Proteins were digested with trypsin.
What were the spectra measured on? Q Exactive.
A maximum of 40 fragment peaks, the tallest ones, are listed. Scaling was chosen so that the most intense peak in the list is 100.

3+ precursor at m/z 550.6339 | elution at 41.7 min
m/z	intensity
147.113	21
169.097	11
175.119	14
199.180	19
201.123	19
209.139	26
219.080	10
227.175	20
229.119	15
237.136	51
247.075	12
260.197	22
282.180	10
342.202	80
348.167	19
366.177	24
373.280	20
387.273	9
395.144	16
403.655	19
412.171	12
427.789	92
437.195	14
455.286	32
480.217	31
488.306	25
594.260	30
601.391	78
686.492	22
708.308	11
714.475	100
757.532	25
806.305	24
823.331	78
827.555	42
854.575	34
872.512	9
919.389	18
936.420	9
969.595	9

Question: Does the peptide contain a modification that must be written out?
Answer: No modification to report.

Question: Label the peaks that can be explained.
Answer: {"y1 +K": 147.113, "y2 +I": 260.197, "y3 +L": 373.280, "y4 +D": 488.306, "y5 +L": 601.391, "y6 +L": 714.475, "y7 +L": 827.555, "b2 +HV": 237.136, "b3 +E": 366.177, "b4 +N": 480.217, "b5 +N": 594.260, "b6 +N": 708.308, "b7 +D": 823.331, "b7^2+": 412.171, "b8 +L": 936.420, "b3-H2O": 348.167, "b7-NH3": 806.305, "b7-NH3^2+": 403.655, "b8-NH3": 919.389, "a2": 209.139, "internal LL-CO": 199.180, "internal VE-CO": 201.123, "internal LL": 227.175, "internal VE": 229.119, "internal DLL": 342.202, "internal DLLL": 455.286}

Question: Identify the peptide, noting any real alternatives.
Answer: {"HVENNNDLLLDLIK": "very high"}

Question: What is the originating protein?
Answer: (thale cress) hypothetical protein (AT9943_LOCUS11431, A0A7G2EML3), residues 623 to 636 (not unique: other genes encoding it, 2).